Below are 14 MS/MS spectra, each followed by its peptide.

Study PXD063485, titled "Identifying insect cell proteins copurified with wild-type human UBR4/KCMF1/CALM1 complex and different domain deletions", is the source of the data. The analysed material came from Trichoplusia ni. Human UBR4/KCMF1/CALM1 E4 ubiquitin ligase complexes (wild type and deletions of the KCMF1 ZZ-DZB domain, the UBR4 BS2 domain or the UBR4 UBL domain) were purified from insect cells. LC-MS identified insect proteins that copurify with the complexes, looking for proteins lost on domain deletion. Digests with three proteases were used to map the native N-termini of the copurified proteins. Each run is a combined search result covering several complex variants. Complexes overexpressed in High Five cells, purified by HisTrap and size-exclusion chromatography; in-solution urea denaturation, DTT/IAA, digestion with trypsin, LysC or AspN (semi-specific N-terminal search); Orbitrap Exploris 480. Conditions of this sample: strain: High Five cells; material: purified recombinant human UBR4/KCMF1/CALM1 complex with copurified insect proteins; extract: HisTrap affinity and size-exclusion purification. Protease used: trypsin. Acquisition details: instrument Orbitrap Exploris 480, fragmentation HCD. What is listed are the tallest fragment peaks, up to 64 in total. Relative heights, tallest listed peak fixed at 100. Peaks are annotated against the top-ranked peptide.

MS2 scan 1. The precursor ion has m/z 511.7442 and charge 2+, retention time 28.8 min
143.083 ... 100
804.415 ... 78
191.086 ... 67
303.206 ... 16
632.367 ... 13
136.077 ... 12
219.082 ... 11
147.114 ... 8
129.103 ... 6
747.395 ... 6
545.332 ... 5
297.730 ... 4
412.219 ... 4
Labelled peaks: 147.11 = y1 +K; 303.21 = y3 +GV; 545.33 = y5 +LE; 632.37 = y6 +S; 747.40 = y7 +D; 804.42 = y8 +G; 219.08 = b2 +SM; 129.10 = y1-18; 191.09 = a2
Match: SMGDSLEGVK
Confidence in the match: confident
Runners-up: none
Molecular formula: C41H71N11O17S
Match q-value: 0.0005

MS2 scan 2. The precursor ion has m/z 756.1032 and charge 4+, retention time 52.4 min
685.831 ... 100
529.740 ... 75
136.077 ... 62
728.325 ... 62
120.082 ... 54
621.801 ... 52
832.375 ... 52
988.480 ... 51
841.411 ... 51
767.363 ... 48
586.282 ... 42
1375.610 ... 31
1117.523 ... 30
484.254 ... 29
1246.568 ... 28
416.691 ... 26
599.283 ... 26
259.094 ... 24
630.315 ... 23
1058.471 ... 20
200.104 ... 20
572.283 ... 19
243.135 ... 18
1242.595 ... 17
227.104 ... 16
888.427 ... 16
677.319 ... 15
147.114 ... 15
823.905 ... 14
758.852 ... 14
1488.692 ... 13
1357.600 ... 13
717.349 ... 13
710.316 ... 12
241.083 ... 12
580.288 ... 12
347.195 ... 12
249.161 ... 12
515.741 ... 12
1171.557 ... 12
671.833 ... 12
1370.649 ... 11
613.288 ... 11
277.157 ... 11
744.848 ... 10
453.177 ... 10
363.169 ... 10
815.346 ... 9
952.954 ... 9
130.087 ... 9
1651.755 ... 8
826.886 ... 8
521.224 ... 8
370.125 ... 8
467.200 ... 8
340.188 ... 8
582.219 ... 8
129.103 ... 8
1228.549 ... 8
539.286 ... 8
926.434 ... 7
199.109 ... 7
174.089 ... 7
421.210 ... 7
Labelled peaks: 147.11 = y1 +K; 347.20 = y3 +AE; 484.25 = y4 +H; 599.28 = y5 +D; 728.33 = y6 +E; 841.41 = y7 +I; 421.21 = y7(2+); 988.48 = y8 +F; 1117.52 = y9 +E; 1246.57 = y10 +E; 1375.61 = y11 +E; 1488.69 = y12 +L; 744.85 = y12(2+); 1651.76 = y13 +Y; 467.20 = b4; 580.29 = b5 +L; 717.35 = b6 +H; 832.38 = b7 +D; 416.69 = b7(2+); 1058.47 = b9 +PE; 529.74 = b9(2+); 1171.56 = b10 +I; 586.28 = b10(2+); 1242.60 = b11 +A; 621.80 = b11(2+); 1370.65 = b12 +Q; 685.83 = b12(2+); 767.36 = b13(2+) +Y; 823.91 = b14(2+) +L; 888.43 = b15(2+) +E; 952.95 = b16(2+) +E; 129.10 = y1-18; 130.09 = y1-17; 710.32 = y6-18; 1228.55 = y10-18; 1357.60 = y11-18; 815.35 = b7-17; 521.22 = b9-17(2+); 613.29 = b11-17(2+); 677.32 = b12-17(2+); 758.85 = b13-17(2+); 174.09 = a2; 199.11 = int PE-28; 200.10 = int AQ; 227.10 = int PE; 241.08 = int EE-18; 243.14 = int EI; 249.16 = int YL-28; 259.09 = int EE; 277.16 = int YL; 340.19 = int PEI; 363.17 = int AQY; 453.18 = int EDHA; 539.29 = int PEIAQ; 120.08 = imm F; 136.08 = imm Y
Match: NSQHLHDPEIAQYLEEEFIEDHAEK
Confidence in the match: confident
Runners-up: none
Molecular formula: C132H193N35O47
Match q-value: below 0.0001

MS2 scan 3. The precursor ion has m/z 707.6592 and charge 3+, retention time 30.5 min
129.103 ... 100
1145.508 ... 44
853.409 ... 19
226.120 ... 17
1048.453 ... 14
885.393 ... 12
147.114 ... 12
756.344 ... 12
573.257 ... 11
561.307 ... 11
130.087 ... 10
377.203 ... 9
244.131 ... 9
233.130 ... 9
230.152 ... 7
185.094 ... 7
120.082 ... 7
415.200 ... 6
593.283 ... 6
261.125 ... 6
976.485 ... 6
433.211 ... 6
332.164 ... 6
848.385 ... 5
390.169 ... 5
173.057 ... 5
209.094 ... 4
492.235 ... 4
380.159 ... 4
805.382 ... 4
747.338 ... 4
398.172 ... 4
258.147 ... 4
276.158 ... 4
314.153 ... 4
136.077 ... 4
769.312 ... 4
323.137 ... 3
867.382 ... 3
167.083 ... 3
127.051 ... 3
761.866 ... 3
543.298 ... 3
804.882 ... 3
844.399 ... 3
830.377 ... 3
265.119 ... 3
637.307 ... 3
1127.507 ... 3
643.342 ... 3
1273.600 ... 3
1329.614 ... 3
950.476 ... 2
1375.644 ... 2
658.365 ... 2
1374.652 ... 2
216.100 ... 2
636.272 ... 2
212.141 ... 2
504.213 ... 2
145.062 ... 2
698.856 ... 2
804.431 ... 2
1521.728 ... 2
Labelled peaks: 147.11 = y1 +K; 276.16 = y2 +E; 377.20 = y3 +T; 492.24 = y4 +D; 593.28 = y5 +T; 756.34 = y6 +Y; 885.39 = y7 +E; 1048.45 = y8 +Y; 1145.51 = y9 +P; 573.26 = y9(2+); 1273.60 = y10 +K; 637.31 = y10(2+); 1374.65 = y11 +T; 1521.73 = y12 +F; 804.88 = y13(2+) +S; 853.41 = y14(2+) +P; 173.06 = b2 +GD; 747.34 = b7; 848.39 = b8 +T; 976.49 = b9 +K; 129.10 = y1-18; 130.09 = y1-17; 258.15 = y2-18; 867.38 = y7-18; 1127.51 = y9-18; 844.40 = y14-18(2+); 398.17 = b4-18; 830.38 = b8-18; 145.06 = a2; 167.08 = int PS-18; 185.09 = int PS; 212.14 = int TK-18; 230.15 = int TK; 233.13 = int PY-28; 244.13 = int DK; 261.13 = int PY; 265.12 = int YT; 314.15 = int PSF-18; 332.16 = int PSF; 390.17 = int PYE; 433.21 = int PSFT; 561.31 = int PSFTK; 658.37 = int PSFTKP; 769.31 = int PYEYTD; 120.08 = imm F; 136.08 = imm Y; 805.38 = y13(2+) iso1; 1375.64 = y11 iso1
Match: GDDKPSFTKPYEYTDTEK
Confidence in the match: confident
Runners-up: none
Molecular formula: C94H137N21O35
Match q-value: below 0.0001

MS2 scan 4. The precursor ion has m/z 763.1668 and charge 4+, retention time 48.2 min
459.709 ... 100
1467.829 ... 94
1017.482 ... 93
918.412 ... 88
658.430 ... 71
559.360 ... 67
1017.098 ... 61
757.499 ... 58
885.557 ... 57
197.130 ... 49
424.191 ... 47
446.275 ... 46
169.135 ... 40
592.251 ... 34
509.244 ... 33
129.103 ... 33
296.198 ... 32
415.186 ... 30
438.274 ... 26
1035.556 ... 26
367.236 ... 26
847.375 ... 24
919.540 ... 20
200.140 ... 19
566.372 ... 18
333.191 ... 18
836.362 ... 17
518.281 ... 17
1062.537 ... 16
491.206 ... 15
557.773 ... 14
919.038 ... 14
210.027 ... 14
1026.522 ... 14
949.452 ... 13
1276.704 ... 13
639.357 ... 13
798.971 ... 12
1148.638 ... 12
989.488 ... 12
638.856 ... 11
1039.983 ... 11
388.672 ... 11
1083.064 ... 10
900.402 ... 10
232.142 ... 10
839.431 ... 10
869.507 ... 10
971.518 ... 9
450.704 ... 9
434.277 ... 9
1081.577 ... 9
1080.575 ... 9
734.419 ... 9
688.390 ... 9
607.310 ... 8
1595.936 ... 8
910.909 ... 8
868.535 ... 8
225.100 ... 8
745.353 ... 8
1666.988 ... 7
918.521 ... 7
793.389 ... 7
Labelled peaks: 232.14 = y2 +GR; 333.19 = y3 +T; 446.28 = y4 +I; 559.36 = y5 +I; 658.43 = y6 +V; 757.50 = y7 +V; 885.56 = y8 +Q; 1467.83 = y13; 734.42 = y13(2+); 1595.94 = y14 +K; 869.51 = y16(2+) +AA; 919.04 = y17(2+) +V; 1017.10 = y19(2+) +PV; 225.10 = b2 +SH; 491.21 = b4 +HE; 592.25 = b5 +T; 388.67 = b7(2+) +PS; 847.38 = b8 +A; 424.19 = b8(2+); 918.41 = b9 +A; 459.71 = b9(2+); 1017.48 = b10 +V; 509.24 = b10(2+); 557.77 = b11(2+) +P; 607.31 = b12(2+) +V; 1026.52 = b20(2+); 1083.06 = b21(2+) +I; 868.54 = y8-17; 434.28 = y8-18(2+); 415.19 = b8-18(2+); 900.40 = b9-18; 450.70 = b9-18(2+); 989.49 = a10; 169.14 = int VP-28; 197.13 = int VP; 200.14 = int AK; 296.20 = int VPV; 367.24 = int AVPV; 438.27 = int PVVAA; 566.37 = int PVVAAK; 919.54 = y17(2+) iso1
Match: SHHETPSAAVPVVAAKPENEIQVVIITGR
Confidence in the match: confident
Runners-up: none
Molecular formula: C134H221N39O42
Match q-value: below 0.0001

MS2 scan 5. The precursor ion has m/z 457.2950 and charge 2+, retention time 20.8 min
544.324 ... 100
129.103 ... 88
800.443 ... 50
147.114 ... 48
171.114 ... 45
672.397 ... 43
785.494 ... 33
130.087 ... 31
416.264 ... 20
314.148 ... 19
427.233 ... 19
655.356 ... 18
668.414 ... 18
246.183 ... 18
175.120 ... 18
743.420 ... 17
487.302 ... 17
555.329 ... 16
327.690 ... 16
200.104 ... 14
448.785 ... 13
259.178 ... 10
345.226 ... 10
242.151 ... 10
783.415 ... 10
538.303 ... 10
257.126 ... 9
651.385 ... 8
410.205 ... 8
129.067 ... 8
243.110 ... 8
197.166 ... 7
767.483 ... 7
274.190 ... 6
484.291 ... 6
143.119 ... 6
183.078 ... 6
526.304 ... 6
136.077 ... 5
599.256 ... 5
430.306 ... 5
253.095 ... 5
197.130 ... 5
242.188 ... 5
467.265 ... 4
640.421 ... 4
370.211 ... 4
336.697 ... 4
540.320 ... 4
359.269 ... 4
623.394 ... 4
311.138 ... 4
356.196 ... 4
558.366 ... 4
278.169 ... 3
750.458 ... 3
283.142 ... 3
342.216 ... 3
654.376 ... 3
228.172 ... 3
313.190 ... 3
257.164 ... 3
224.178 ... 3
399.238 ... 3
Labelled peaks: 147.11 = y1 +K; 246.18 = y2 +V; 359.27 = y3 +L; 430.31 = y4 +A; 558.37 = y5 +Q; 785.49 = y7 +LN; 242.19 = b2 +KL; 484.29 = b4 +NQ; 555.33 = b5 +A; 278.17 = b5(2+); 668.41 = b6 +L; 767.48 = b7 +V; 129.10 = y1-18; 130.09 = y1-17; 228.17 = y2-18; 224.18 = b2-18; 467.27 = b4-17; 538.30 = b5-17; 651.39 = b6-17; 750.46 = b7-17; 640.42 = a6; 448.79 = prec-17(2+); 313.19 = int QAL; 314.15 = int NQA; 356.20 = int LNQ; 427.23 = int LNQA
Match: KLNQALVK
Confidence in the match: confident
Runners-up: none
Molecular formula: C41H76N12O11
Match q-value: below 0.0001

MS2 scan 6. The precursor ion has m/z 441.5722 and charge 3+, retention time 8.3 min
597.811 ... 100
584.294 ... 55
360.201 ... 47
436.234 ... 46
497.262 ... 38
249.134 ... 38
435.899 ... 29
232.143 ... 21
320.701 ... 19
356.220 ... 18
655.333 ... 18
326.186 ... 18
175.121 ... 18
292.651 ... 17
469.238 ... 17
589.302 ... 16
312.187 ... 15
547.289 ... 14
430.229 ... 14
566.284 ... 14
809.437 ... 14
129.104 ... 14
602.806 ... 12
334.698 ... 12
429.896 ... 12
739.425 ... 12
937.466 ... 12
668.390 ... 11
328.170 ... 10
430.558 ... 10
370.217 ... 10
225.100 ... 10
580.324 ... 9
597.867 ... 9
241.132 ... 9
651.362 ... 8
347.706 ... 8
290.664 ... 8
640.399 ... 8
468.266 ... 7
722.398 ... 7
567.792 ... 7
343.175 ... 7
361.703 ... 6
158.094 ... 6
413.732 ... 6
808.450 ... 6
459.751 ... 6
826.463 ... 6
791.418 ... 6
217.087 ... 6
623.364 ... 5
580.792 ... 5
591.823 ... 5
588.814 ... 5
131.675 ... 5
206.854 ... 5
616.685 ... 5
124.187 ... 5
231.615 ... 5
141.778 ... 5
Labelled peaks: 175.12 = y1 +R; 232.14 = y2 +G; 360.20 = y3 +Q; 497.26 = y4 +H; 249.13 = y4(2+); 584.29 = y5 +S; 292.65 = y5(2+); 655.33 = y6 +A; 328.17 = y6(2+); 937.47 = y9 +PNA; 469.24 = y9(2+); 547.29 = y10(2+) +R; 597.81 = y11(2+) +T; 668.39 = b6; 334.70 = b6(2+); 739.43 = b7 +A; 370.22 = b7(2+); 826.46 = b8 +S; 413.73 = b8(2+); 158.09 = y1-17; 343.18 = y3-17; 566.28 = y5-18; 588.81 = y11-18(2+); 589.30 = y11-17(2+); 580.32 = b5-17; 290.66 = b5-17(2+); 651.36 = b6-17; 326.19 = b6-17(2+); 722.40 = b7-17; 361.70 = b7-17(2+); 808.45 = b8-18; 809.44 = b8-17; 640.40 = a6; 435.90 = prec-17(3+); 225.10 = int SH
Match: KTRPNAASHQGR
Confidence in the match: confident
Runners-up: none
Molecular formula: C53H91N23O17
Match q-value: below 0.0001

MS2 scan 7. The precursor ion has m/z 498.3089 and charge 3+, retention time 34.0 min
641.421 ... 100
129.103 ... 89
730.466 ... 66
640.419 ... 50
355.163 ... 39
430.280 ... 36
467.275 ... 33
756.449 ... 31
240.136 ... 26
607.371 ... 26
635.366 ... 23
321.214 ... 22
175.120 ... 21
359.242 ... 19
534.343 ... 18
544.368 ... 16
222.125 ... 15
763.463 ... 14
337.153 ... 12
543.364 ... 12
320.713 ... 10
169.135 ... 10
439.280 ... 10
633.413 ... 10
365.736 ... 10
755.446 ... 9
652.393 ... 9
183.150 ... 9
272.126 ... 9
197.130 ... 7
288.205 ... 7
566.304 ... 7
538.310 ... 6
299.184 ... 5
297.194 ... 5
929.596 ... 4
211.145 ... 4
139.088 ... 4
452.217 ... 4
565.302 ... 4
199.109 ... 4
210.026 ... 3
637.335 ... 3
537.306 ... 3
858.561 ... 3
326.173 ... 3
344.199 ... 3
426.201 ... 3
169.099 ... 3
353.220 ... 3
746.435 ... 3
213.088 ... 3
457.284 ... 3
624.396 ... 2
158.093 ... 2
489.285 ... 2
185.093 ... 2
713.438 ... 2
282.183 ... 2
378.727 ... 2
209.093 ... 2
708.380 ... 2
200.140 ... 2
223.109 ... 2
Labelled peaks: 175.12 = y1 +R; 534.34 = y4 +FLV; 633.41 = y5 +V; 730.47 = y6 +P; 365.74 = y6(2+); 858.56 = y7 +K; 929.60 = y8 +A; 299.18 = b3 +RAA; 467.28 = b5 +PA; 635.37 = b7 +PA; 763.46 = b8 +K; 158.09 = y1-17; 713.44 = y6-17; 746.44 = b8-17; 439.28 = a5; 607.37 = a7; 240.14 = int AAP; 297.19 = int PAK; 344.20 = int PVF; 457.28 = int PVFL
Match: RAAPAPAKPVFLVR
Confidence in the match: confident
Runners-up: none
Molecular formula: C70H117N21O15
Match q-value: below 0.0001

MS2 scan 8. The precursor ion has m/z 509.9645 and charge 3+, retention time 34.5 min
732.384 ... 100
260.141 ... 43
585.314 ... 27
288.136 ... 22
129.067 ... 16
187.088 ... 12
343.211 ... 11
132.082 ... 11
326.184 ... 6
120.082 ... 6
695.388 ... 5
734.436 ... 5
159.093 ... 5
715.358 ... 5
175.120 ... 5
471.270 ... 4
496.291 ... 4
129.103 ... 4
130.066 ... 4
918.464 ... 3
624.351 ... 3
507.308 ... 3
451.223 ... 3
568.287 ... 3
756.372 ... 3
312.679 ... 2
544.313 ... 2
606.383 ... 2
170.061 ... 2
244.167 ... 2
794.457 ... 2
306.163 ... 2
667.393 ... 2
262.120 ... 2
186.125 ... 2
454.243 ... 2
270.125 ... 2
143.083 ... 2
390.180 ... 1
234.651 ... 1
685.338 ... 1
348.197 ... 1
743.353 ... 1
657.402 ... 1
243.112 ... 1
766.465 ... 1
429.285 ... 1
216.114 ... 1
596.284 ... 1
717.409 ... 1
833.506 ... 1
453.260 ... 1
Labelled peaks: 507.31 = y4; 734.44 = y6 +QV; 833.51 = y7 +V; 496.29 = b4; 624.35 = b5 +Q; 312.68 = b5(2+); 695.39 = b6 +A; 348.20 = b6(2+); 794.46 = b7 +V; 129.10 = y1-18; 343.21 = y3-17; 717.41 = y6-17; 667.39 = a6; 766.47 = a7; 120.08 = imm F
Match: REPIQAVQVFGRK
Confidence in the match: probable
Runners-up: none
Molecular formula: C68H114N22O18
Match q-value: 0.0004

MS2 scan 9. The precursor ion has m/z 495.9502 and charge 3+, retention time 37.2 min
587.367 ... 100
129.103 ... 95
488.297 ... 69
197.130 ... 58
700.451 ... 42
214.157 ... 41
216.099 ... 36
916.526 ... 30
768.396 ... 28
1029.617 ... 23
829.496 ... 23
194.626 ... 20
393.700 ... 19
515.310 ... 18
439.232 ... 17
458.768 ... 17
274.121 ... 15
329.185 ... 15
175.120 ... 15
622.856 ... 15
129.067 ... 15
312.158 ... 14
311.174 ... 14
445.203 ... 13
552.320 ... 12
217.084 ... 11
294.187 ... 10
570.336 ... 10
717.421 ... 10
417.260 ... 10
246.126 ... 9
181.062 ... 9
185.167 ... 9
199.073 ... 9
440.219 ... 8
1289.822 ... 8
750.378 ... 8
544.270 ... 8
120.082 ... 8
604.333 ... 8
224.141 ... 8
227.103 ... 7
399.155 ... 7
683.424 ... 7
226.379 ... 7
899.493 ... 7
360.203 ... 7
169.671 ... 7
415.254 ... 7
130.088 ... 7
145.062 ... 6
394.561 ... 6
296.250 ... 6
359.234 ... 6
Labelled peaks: 417.26 = y3 +NRK; 488.30 = y4 +A; 587.37 = y5 +V; 294.19 = y5(2+); 700.45 = y6 +I; 829.50 = y7 +E; 415.25 = y7(2+); 916.53 = y8 +S; 458.77 = y8(2+); 1029.62 = y9 +L; 515.31 = y9(2+); 622.86 = y11(2+) +SQ; 329.19 = b3 +QIS; 899.49 = b8; 129.10 = y1-18; 130.09 = y1-17; 570.34 = y5-17; 683.42 = y6-17; 224.14 = b2-18; 311.17 = b3-18; 312.16 = b3-17; 439.23 = b4-18; 440.22 = b4-17; 552.32 = b5-18; 768.40 = b7-18; 214.16 = a2; 199.07 = int SE-18; 216.10 = int SQ; 217.08 = int SE
Match: QISQLSEIVANRK
Confidence in the match: confident
Runners-up: none
Molecular formula: C63H112N20O21
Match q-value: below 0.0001

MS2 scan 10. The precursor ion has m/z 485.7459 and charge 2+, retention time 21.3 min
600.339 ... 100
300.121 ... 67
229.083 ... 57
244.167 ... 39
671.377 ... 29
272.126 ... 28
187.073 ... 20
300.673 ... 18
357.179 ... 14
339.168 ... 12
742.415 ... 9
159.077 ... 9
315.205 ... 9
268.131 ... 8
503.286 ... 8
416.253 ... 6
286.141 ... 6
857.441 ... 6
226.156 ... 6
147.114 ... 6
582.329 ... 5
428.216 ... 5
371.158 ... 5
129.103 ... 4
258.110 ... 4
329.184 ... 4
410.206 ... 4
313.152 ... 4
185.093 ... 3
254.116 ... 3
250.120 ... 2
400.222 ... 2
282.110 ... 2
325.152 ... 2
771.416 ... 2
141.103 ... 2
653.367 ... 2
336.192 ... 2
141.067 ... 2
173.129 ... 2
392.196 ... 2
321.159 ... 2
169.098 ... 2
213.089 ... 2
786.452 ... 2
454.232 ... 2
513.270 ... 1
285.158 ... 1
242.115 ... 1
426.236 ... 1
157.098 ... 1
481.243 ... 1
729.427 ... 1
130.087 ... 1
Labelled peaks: 147.11 = y1 +K; 244.17 = y2 +P; 315.21 = y3 +A; 416.25 = y4 +T; 503.29 = y5 +S; 600.34 = y6 +P; 300.67 = y6(2+); 671.38 = y7 +A; 336.19 = y7(2+); 742.42 = y8 +A; 857.44 = y9 +D; 229.08 = b2 +[+42.0106]-AD; 300.12 = b3 +A; 371.16 = b4 +A; 129.10 = y1-18; 130.09 = y1-17; 226.16 = y2-18; 582.33 = y6-18; 653.37 = y7-18; 282.11 = b3-18; 272.13 = a3; 141.10 = int AP-28; 157.10 = int PS-28; 159.08 = int DA-28; 169.10 = int AP; 185.09 = int PS; 187.07 = int DA; 258.11 = int DAA; 268.13 = int PST-18; 286.14 = int PST; 357.18 = int APST; 454.23 = int PSTAP
Match: [+42.0106]-ADAAPSTAPK
Confidence in the match: confident
Runners-up: none
Molecular formula: C41H67N11O16
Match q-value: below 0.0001

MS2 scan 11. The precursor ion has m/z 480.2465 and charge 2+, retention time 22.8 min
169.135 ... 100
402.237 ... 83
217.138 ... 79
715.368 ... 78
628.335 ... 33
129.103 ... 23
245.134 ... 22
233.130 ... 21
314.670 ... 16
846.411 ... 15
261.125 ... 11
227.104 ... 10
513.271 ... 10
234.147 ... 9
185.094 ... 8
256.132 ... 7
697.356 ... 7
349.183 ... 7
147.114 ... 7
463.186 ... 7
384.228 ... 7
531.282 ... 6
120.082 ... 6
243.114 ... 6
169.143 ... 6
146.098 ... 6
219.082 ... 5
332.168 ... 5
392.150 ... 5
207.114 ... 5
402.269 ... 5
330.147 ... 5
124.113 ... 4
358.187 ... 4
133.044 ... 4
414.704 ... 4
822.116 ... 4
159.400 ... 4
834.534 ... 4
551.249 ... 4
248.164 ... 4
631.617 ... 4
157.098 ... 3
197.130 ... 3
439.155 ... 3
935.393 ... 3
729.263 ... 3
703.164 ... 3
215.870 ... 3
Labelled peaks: 147.11 = y1 +K; 234.15 = y2 +S; 402.24 = y4 +PA; 531.28 = y5 +E; 628.34 = y6 +P; 314.67 = y6(2+); 715.37 = y7 +S; 358.19 = y7(2+); 846.41 = y8 +M; 245.13 = b2 +LM; 332.17 = b3 +S; 129.10 = y1-18; 384.23 = y4-18; 513.27 = y5-18; 697.36 = y7-18; 349.18 = y7-18(2+); 414.70 = y8-18(2+); 217.14 = a2; 157.10 = int SP-28; 185.09 = int SP; 219.08 = int MS; 227.10 = int PE; 256.13 = int PAS
Match: LMSPEPASK
Confidence in the match: confident
Runners-up: none
Molecular formula: C41H70N10O14S
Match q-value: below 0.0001

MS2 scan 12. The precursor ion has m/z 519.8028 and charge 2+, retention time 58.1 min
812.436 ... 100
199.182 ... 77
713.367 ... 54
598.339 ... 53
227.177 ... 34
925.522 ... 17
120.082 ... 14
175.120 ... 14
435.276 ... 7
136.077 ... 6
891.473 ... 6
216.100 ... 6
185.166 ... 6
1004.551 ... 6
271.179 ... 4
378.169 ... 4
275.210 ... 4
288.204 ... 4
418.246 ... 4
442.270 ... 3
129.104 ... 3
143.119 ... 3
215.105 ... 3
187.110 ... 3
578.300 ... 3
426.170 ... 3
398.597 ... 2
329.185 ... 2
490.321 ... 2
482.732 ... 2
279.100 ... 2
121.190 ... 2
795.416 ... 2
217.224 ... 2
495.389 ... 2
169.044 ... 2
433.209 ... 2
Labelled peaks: 175.12 = y1 +R; 288.20 = y2 +L; 435.28 = y3 +F; 598.34 = y4 +Y; 713.37 = y5 +D; 812.44 = y6 +V; 925.52 = y7 +L; 227.18 = b2 +LL; 271.18 = y2-17; 418.25 = y3-17; 795.42 = y6-17; 199.18 = a2; 187.11 = int VD-28; 215.11 = int VD; 279.10 = int DY; 378.17 = int VDY; 426.17 = int DYF; 120.08 = imm F; 136.08 = imm Y
Match: LLVDYFLR
Confidence in the match: confident
Runners-up: none
Molecular formula: C51H79N11O12
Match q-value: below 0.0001

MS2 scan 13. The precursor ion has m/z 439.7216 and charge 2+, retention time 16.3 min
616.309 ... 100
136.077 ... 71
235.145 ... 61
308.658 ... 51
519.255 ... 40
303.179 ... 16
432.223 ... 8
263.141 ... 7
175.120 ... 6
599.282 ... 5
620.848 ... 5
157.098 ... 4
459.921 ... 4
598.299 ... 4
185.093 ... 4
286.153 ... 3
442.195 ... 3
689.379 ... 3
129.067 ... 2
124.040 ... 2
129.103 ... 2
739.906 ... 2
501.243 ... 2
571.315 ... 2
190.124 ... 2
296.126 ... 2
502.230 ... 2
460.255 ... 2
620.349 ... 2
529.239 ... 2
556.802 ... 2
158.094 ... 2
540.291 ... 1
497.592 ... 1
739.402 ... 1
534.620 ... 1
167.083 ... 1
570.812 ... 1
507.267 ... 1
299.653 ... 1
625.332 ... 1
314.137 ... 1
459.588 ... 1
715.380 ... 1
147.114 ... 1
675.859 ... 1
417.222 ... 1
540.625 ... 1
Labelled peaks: 175.12 = y1 +R; 303.18 = y2 +Q; 432.22 = y3 +E; 519.26 = y4 +S; 616.31 = y5 +P; 308.66 = y5(2+); 715.38 = y6 +V; 263.14 = b2 +YV; 158.09 = y1-17; 286.15 = y2-17; 501.24 = y4-18; 502.23 = y4-17; 598.30 = y5-18; 599.28 = y5-17; 299.65 = y5-18(2+); 235.15 = a2; 157.10 = int PS-28; 167.08 = int PS-18; 185.09 = int PS; 296.13 = int PSE-18; 314.14 = int PSE; 442.20 = int PSEQ; 136.08 = imm Y
Match: YVPSEQR
Confidence in the match: confident
Runners-up: none
Molecular formula: C38H59N11O13
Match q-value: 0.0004

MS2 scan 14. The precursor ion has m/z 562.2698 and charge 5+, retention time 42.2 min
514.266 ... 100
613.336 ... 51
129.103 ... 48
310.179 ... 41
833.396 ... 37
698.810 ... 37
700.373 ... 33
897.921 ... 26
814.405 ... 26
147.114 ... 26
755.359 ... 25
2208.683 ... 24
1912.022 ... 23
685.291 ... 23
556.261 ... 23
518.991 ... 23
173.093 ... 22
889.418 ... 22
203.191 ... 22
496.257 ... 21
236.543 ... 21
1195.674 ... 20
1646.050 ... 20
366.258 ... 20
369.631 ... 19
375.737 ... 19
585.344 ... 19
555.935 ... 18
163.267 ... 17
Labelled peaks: 147.11 = y1 +K; 310.18 = y2 +Y; 685.29 = y5 +MDE; 698.81 = y11(2+); 755.36 = y12(2+) +L; 833.40 = y14(2+) +GV; 555.94 = y14(3+); 897.92 = y15(2+) +E; 514.27 = b4; 613.34 = b5 +V; 700.37 = b6 +S; 814.41 = b7 +N; 129.10 = y1-18; 496.26 = b4-18; 585.34 = a5
Match: ERVEVSNQAEGVLHDTETKMDEYK
Confidence in the match: probable
Runners-up: none
Molecular formula: C117H187N33O45S
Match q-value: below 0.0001